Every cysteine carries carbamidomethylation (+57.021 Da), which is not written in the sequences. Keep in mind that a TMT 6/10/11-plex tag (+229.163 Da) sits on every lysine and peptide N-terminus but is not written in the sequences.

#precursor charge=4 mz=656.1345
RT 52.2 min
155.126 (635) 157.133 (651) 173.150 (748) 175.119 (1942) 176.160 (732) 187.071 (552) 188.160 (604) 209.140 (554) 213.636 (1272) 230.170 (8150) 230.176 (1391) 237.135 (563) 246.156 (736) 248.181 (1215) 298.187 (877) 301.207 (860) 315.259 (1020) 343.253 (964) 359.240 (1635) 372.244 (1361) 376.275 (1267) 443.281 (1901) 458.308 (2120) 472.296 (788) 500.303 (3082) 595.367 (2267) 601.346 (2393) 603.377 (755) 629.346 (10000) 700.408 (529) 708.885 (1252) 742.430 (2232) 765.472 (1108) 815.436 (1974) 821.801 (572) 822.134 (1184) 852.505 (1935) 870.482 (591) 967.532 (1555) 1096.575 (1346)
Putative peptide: IEEVDKEDEITEKK (99%)
Modified residues: only the fixed ones
Theoretical neutral mass: 2620.4983 Da
Share of listed intensity explained: 29%
Cleavages seen: 7 of 13
Source protein: Nucleolar protein 58 (Nop58, Q6DFW4)
Protein positions: 445-458
Matched peaks: {"376.28": "y1", "603.38": "y6^2", "343.25": "b1", "472.30": "b2", "601.35": "b3", "700.41": "b4", "815.44": "b5", "708.89": "b8^2", "315.26": "a1", "230.17": "whole tag"}
Probable second peptide in the scan: AAAGELQEDSGLHVLAR (3+), giving y1 175.12, y2 246.16, y3 359.24, b2 372.24, b3 443.28, y4 458.31, b4 500.30, y5 595.37, b5 629.35, b6 742.43, y7 765.47, y8 852.51, y9 967.53, y10 1096.58

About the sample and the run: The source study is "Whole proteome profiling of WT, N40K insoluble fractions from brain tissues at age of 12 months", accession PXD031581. The analysed material came from Mus musculus. Sample conditions: run type: fraction series; material: hippocampus; time: 12 months of age; extract: RIPA-insoluble fraction (8 M urea, 2% SDS); tmt mix: wild type and N40K transgenic; fraction: 30. Cleaved with trypsin. The instrument was Q Exactive HF, and the fragmentation method was HCD.